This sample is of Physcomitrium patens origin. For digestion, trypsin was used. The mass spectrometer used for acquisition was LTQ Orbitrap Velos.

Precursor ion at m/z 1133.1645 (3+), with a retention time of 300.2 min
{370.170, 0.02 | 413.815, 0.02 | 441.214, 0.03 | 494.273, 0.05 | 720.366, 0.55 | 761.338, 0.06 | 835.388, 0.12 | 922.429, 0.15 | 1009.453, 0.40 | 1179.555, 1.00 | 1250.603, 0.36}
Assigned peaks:
1179.555: y11
720.366: y6
1009.453: y9
1250.603: y12
922.429: y8
835.388: b8
494.273: y4
Best hit: SGETPSYLNGEFAGDYGWDTAGLSSDPETFAR [60%]